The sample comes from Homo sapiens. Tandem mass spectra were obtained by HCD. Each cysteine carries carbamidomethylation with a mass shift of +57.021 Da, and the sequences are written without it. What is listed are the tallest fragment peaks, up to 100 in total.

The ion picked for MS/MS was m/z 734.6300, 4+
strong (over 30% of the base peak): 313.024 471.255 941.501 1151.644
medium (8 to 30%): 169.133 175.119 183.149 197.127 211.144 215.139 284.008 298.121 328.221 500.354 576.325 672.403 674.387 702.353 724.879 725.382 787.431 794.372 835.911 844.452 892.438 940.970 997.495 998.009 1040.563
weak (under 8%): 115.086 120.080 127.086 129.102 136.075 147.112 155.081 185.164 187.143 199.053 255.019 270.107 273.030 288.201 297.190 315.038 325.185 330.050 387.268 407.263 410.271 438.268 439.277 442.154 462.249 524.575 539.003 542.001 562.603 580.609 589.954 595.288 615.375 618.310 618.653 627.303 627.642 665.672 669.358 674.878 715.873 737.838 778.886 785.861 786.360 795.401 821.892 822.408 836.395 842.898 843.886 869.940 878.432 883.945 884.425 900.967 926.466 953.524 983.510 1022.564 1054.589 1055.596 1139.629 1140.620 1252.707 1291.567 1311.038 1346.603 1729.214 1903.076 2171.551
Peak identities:
* 175.119 = y1 +R
* 387.268 = y3 +LV
* 500.354 = y4 +L
* 615.375 = y5 +D
* 672.403 = y6 +G
* 787.431 = y7 +D
* 844.452 = y8 +G
* 941.501 = y9 +P
* 471.255 = y9^2
* 1054.589 = y10 +L
* 1151.644 = y11 +P
* 576.325 = y11^2
* 674.387 = y13^2 +PV
* 562.603 = b14^3
* 998.009 = b17^2 +VPL
* 665.672 = b17^3
* 462.249 = y9-H2O^2
* 786.360 = b13-NH3^2
* 883.945 = b15-H2O^2
* 884.425 = b15-NH3^2
* 127.086 = int PG-CO
* 155.081 = int PG
* 169.133 = int PV-CO
* 183.149 = int PL-CO
* 187.143 = int TL-CO
* 197.127 = int PV
* 211.144 = int PL
* 215.139 = int TL
* 270.107 = int PGD
* 407.263 = int PVPL
* 442.154 = int PGDGD
* 120.080 = immonium F
* 1055.596 = y10+i
Peptide: [+42.0106]-PNFREAVTLSRDCPVPLPGDGDLLVR
Confidence: 99%
Mods: acetylation on the N-terminus; Elemental formula: C128H207N37O40S; Monoisotopic mass: 2934.5022 Da; Matched intensity: 53%; Cleavages seen: 12 of 25; Taxon: Homo sapiens; Precursor neutral mass: 2934.491 Da